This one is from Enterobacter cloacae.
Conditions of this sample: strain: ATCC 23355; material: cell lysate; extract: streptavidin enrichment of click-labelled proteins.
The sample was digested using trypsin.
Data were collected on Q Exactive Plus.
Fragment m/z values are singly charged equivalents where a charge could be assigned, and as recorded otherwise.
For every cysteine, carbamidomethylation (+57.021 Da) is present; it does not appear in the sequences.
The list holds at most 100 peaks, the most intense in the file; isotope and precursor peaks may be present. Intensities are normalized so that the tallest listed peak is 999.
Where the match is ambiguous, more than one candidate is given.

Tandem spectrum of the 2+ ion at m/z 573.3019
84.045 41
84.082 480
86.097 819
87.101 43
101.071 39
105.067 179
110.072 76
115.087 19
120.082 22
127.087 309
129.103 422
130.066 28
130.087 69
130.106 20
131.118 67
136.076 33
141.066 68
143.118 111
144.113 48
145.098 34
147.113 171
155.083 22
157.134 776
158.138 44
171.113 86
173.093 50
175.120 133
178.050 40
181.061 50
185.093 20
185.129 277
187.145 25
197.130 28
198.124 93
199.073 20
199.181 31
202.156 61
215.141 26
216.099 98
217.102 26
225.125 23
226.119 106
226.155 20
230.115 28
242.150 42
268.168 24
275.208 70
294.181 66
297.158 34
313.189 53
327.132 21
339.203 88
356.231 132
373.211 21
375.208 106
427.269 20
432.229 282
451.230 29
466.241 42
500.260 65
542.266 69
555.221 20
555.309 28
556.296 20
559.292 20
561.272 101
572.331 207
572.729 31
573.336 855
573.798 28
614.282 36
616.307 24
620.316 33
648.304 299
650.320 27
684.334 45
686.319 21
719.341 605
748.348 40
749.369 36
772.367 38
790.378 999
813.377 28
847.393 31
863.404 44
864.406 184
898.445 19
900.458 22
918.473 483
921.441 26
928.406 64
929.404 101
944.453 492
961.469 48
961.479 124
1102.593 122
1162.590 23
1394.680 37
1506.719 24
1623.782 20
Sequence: AIK(carb)AASEGPMK
Chance of being right: 90%
Modified residues: carbamylation on K3
Formula: C48H84N14O16S
Precursor error: -1.6 ppm
Intensity explained: 58%
Organism: Enterobacter cloacae
Neutral mass: 1144.589 Da
Order not fixed by the main ion series: A1-I2, P9-M10
Fragment ions: 147.113: y1 +K, 375.208: y3 +PM, 432.229: y4 +G, 561.272: y5 +E, 648.304: y6 +S, 719.341: y7 +A, 790.378: y8 +A, 961.479: y9 +K(carb), 185.129: b2 +AI, 356.231: b3 +K(carb), 427.269: b4 +A, 129.103: y1-H2O, 130.087: y1-NH3, 772.367: y8-H2O, 944.453: y9-NH3, 339.203: b3-NH3, 157.134: a2, 127.087: GP-CO internal, 155.083: GP internal, 230.115: AAS internal, 84.045: E-H2O immonium, 84.082: K-NH3 immonium, 86.097: L/I immonium, 87.101: L/I immonium isotope, 130.106: y1-H2O isotope, 158.138: a2 isotope